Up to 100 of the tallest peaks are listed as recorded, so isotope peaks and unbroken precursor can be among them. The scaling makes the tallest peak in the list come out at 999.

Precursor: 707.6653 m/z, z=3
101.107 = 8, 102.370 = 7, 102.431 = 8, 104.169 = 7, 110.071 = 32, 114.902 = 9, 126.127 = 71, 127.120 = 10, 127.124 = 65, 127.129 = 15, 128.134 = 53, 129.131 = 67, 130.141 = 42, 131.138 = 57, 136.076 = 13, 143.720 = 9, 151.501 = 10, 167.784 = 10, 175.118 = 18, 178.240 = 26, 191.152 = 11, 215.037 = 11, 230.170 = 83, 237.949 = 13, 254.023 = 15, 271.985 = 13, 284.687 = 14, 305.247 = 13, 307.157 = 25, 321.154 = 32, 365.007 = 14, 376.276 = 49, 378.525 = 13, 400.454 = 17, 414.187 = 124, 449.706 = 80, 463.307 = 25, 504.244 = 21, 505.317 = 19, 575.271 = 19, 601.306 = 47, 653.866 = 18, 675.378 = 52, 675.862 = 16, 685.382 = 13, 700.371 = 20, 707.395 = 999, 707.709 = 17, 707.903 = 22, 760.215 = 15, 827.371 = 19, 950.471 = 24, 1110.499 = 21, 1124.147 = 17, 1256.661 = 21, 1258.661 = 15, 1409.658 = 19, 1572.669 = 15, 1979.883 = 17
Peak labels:
110.071  H immonium
126.127  tag reporter
127.120  tag reporter
127.124  tag reporter
127.129  tag reporter
128.134  tag reporter
129.131  tag reporter
130.141  tag reporter
131.138  tag reporter
136.076  Y immonium
175.118  y1
230.170  tag ion
321.154  b4++
414.187  b6++
449.706  b7++
504.244  b3
601.306  y6
700.371  y7
827.371  b6
950.471  y9
1110.499  y10
1409.658  y13
Suggested sequence: [TMT6plex]-GGC[Carbamidomethyl]HADALC[Carbamidomethyl]SYVGPGQSR
Chance of being right: 99%
Modifications: a TMT 6/10/11-plex tag on the N-terminus, carbamidomethylation on C3 and carbamidomethylation on C9
Molecular formula: C84[13C]4H138N27[15N]O29S2
Bond coverage: 10 of 17
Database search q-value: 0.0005
Observed mass: 2119.974 Da
Order not fixed by the main ion series: G1-C3, S10-Y11, G13-S17

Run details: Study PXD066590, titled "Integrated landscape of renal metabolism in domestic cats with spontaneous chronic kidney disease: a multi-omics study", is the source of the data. Species: Felis catus. The study profiles metabolic reprogramming in the kidneys of domestic cats with spontaneous chronic kidney disease, comparing healthy controls, early-stage (IRIS 1/2) and late-stage (IRIS 3/4) CKD. Renal cortex and medulla proteomes were measured with TMT 6-plex multiplexing, with pooled reference channels in every set, alongside serum metabolomics and tissue RNA-seq. The sample: material: kidney medulla. The peptides result from digestion with trypsin. The peptides were measured on Orbitrap Fusion Lumos.